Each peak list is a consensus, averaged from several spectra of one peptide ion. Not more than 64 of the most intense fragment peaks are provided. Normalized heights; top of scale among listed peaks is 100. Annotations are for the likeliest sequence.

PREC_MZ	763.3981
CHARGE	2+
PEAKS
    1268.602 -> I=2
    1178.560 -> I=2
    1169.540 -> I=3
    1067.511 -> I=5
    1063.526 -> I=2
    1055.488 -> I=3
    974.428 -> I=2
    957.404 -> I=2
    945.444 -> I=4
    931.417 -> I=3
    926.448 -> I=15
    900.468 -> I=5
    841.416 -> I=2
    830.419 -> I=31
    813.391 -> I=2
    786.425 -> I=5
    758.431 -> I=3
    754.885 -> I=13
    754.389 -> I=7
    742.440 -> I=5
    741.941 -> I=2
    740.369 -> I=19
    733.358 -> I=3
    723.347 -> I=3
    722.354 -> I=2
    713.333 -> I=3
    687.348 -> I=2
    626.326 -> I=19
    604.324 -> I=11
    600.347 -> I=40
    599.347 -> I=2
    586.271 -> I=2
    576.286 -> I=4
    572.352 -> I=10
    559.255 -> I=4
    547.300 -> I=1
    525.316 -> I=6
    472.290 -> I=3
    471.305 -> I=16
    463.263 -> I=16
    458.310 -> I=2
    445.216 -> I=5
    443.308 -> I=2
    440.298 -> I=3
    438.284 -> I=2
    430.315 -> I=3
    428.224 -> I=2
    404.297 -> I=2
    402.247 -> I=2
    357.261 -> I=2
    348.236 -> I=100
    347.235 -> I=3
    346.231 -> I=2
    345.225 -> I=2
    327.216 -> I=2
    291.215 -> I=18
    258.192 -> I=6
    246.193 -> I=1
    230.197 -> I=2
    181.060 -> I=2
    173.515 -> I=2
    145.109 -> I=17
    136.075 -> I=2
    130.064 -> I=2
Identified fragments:
- immonium Y, 136.075
- intact tag, 145.109
- a1, 230.197
- b1, 258.192
- y1, 291.215
- y2, 348.236
- b2, 357.261
- a3, 443.308
- y3, 463.263
- b3, 471.305
- a4, 572.352
- b4, 600.347
- y4, 626.326
- y5-H2O, 722.354
- y5-NH3, 723.347
- y5, 740.369
- precursor-H2O^2+, 754.389
- precursor-NH3^2+, 754.885
- a5, 758.431
- b5, 786.425
- b6, 900.468
- y6, 926.448
- y7, 1055.488
- b7, 1063.526
- y8, 1169.540
- b8, 1178.560
- y9, 1268.602
First choice: [+144.1021]-IVNEWNYDGK[+144.1021] (confident)
Modifications: an iTRAQ 4-plex tag on the N-terminus and an iTRAQ 4-plex tag on K10; Elemental formula: C64[13C]6H104N16[15N]2O20; Backbone bonds with an ion: 9 of 9; Stretches of unproven order: none

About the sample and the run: Source organism: Plasmodium falciparum. Peptides were fragmented with HCD.